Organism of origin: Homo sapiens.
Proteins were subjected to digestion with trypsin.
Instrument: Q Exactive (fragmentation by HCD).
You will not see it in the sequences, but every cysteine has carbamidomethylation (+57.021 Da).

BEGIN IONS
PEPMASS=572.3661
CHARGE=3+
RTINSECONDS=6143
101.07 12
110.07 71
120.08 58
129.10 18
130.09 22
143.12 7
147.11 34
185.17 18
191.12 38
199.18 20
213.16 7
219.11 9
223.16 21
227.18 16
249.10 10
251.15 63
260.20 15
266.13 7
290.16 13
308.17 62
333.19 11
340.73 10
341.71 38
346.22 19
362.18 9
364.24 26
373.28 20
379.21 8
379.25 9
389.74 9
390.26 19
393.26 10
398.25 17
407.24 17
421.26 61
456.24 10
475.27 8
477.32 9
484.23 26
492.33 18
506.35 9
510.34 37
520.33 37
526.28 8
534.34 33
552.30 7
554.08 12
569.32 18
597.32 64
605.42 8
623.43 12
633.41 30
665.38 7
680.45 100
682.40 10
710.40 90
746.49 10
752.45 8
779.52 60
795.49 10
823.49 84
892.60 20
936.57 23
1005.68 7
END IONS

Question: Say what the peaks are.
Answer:
y6: 680.45
b6: 710.40
b7: 823.49
immonium H: 110.07
b5: 597.32
int(HL): 251.15
int(GIH): 308.17
int(GIHL): 421.26
y7: 779.52
immonium F: 120.08
a2: 191.12
y4: 510.34
y1: 147.11
b4: 484.23
int(HLL): 364.24
b8: 936.57
y1-NH3: 130.09
int(HL-CO): 223.16
y8: 892.60
y3: 373.28
int(LL-CO): 199.18
y7++: 390.26
int(LV-CO): 185.17
a5: 569.32
y1-H2O: 129.10
y4-H2O: 492.33
int(VGIH): 407.24
int(LL): 227.18
y2: 260.20
immonium Q: 101.07
y5: 623.43
a7: 795.49
y6++: 340.73
a4: 456.24
b2: 219.11
int(HLLL): 477.32
int(FQHL): 526.28
int(QHL): 379.21
y9: 1005.68
int(QH): 266.13
int(LV): 213.16

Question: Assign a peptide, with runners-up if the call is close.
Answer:
* AFQHLLLLVGIHLLK	near certain

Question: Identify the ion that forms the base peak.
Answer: The ion observed at m/z 680.45 is y6. It represents the last 6 residues (GIHLLK), charge 1+.